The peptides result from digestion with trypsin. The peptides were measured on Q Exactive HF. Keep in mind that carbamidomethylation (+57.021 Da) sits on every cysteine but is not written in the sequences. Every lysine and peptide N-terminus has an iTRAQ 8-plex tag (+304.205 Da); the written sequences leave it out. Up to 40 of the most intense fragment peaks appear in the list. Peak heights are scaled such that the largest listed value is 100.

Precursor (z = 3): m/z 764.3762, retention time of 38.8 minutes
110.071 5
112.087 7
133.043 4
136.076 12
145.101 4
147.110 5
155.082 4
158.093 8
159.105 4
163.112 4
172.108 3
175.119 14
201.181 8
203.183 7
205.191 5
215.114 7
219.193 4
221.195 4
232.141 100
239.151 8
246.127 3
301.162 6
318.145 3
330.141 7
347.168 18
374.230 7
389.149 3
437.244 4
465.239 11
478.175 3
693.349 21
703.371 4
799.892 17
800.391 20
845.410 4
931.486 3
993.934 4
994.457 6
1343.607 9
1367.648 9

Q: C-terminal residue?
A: Residue: arginine (R).

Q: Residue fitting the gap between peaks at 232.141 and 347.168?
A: gap=115.027; residue=asparagine (N) with deamidation; residue mass=115.027

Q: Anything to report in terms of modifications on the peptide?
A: Yes, the peptide carries deamidation on N15.

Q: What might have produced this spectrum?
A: CIDVRPGYCYTALAN(deam)GR [almost certain]

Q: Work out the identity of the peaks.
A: 112.087 Imm-R-NH3, 133.043 Imm-C(cam), 136.076 Imm-Y, 155.082 internal-PG, 158.093 y1-NH3, 175.119 y1, 215.114 y2-NH3, 232.141 y2, 318.145 internal-PGY, 330.141 y3-NH3, 347.168 y3, 437.244 a1, 465.239 b1, 478.175 internal-PGYC, 693.349 b3, 703.371 y7, 799.892 y14²⁺, 800.391 y14²⁺ isotope, 845.410 b11²⁺, 1343.607 y12

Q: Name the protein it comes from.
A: Fibrillin-1 (A0A8C2NW57), residues 328 to 344.